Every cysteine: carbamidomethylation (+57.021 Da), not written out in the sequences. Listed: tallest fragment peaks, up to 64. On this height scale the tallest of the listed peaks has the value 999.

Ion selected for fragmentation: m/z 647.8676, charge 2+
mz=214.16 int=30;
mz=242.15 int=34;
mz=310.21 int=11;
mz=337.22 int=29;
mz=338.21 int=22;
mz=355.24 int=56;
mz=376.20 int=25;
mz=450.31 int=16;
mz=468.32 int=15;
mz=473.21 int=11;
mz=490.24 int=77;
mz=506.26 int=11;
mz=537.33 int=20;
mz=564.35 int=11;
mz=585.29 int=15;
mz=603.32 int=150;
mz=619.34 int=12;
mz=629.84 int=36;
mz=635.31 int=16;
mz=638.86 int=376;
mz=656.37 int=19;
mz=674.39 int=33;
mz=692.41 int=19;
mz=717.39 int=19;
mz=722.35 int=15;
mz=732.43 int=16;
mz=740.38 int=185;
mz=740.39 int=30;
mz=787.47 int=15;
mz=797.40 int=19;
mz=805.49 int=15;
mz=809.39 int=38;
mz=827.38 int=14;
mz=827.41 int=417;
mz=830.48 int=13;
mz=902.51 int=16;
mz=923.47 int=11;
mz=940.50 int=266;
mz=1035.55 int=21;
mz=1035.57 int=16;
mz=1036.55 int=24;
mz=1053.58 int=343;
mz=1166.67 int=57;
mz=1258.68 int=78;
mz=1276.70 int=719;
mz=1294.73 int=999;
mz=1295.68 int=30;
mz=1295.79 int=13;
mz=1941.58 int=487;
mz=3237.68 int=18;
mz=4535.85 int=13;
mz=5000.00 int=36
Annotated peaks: y3 +SNR at 376.20 | y4 +N at 490.24 | y5 +L at 603.32 | y6 +H at 740.38 | y7 +S at 827.41 | y8 +L at 940.50 | y9 +L at 1053.58 | y10 +I at 1166.67 | b2 +QI at 242.15 | b3 +L at 355.24 | b4 +L at 468.32 | b6 +SH at 692.41 | b7 +L at 805.49 | y4-NH3 at 473.21 | y8-NH3 at 923.47 | y9-H2O at 1035.57 | y9-NH3 at 1036.55 | b3-H2O at 337.22 | b3-NH3 at 338.21 | b4-H2O at 450.31 | b8-NH3 at 902.51 | a2 at 214.16 | p-H2O 2+ at 638.86 | p at 1294.73
First choice: QILLSHLNSNR
Certainty: 99%
Next best: none in contention
Modified residues: none | Molecular formula: C55H95N19O17 | Calculated monoisotopic mass: 1293.7153 Da | Error: +4.1 ppm | Intensity explained: 64% | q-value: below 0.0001

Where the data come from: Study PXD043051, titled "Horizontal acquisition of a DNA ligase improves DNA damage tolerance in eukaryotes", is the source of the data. The sample was prepared from Adineta vaga. Conditions of this sample: material: whole animal soluble protein extract. The proteins were cleaved with trypsin. Mass spectrometer: timsTOF Pro.